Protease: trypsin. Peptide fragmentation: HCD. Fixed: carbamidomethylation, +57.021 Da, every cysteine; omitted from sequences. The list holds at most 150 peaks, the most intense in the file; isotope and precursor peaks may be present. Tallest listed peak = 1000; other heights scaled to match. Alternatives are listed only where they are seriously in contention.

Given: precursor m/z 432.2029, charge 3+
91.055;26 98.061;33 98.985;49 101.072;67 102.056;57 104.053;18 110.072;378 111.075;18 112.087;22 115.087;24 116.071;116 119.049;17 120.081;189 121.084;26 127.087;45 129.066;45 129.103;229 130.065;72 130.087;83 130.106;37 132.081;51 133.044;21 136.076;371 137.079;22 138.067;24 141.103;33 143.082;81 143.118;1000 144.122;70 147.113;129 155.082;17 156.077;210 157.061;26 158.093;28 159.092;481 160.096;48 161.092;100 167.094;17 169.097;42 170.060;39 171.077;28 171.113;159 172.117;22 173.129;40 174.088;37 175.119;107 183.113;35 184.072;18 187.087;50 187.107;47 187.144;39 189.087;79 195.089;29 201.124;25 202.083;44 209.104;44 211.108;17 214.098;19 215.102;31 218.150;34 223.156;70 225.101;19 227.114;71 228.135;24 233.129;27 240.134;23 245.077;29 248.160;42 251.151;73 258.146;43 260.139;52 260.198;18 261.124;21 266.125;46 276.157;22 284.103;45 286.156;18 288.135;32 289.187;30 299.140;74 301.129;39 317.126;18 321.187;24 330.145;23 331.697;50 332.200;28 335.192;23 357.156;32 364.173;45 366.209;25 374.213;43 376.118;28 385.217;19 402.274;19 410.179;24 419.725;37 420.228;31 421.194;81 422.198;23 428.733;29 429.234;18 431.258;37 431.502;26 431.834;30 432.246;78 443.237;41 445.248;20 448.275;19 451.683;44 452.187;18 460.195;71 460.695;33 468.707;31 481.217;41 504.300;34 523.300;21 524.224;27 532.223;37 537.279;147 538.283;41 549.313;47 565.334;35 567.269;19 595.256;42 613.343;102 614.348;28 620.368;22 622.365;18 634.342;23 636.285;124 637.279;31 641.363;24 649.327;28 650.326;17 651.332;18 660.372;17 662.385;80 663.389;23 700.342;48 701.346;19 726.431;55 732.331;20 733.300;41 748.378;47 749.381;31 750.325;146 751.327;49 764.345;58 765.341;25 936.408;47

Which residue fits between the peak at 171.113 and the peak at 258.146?
The peaks are 87.033 apart, matching serine (S) with residue mass 87.032.

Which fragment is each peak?
156.077 (y1 +H), 227.114 (y2 +A), 364.173 (y3 +H), 421.194 (y4 +G), 636.285 (y6 +SQ), 750.325 (y7 +N), 936.408 (y8 +W), 468.707 (y8^2), 171.113 (b2 +GI), 258.146 (b3 +S), 138.067 (y1-18), 209.104 (y2-18), 532.223 (y5-17), 733.300 (y7-17), 460.195 (y8-17^2), 240.134 (b3-18), 143.118 (a2), 266.125 (internal GHA), 410.179 (internal SQGH), 101.072 (imm Q), 110.072 (imm H), 159.092 (imm W), 111.075 (imm H iso1), 144.122 (a2 iso1), 160.096 (imm W iso1), 172.117 (b2 iso1), 422.198 (y4 iso1), 460.695 (y8-17^2 iso1), 751.327 (y7 iso1)

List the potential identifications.
GISTWNSQGHAH
Estimated confidence: confident, 99%

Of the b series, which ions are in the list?
b2 and b3.

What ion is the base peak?
At m/z 143.118 the ion is a2, which denotes the first 2 residues (GI), charge 1+, minus CO.